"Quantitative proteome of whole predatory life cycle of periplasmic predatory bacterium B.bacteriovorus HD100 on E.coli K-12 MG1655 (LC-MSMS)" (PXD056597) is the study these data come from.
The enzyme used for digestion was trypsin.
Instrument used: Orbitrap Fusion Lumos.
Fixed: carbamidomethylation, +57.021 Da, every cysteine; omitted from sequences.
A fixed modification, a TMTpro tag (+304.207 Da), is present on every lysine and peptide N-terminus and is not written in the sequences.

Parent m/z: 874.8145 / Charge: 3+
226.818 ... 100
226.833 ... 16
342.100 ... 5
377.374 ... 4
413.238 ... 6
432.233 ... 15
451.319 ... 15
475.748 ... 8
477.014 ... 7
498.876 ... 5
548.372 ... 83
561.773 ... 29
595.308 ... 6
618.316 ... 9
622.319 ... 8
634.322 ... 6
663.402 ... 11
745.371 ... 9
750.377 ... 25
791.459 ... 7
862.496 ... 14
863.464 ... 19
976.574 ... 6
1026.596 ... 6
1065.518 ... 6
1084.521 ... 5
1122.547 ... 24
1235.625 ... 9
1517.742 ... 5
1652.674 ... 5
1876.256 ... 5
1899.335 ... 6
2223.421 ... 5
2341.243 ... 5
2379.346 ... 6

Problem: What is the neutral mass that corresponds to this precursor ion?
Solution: 2621.422 Da, obtained as 3 × (m/z − 1.00728).

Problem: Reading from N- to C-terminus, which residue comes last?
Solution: Lysine [K].

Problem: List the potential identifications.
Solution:
#1 MADQISDGILDAILAQDPK (firm)

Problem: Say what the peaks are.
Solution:
413.24 → int ILDA
451.32 → y1+
548.37 → y2+
622.32 → b3+
663.40 → y3+
750.38 → b4+
791.46 → y4+
862.50 → y5+
863.46 → b5+
1065.52 → b7+
1122.55 → b8+
1235.63 → b9+
1517.74 → b12-NH3+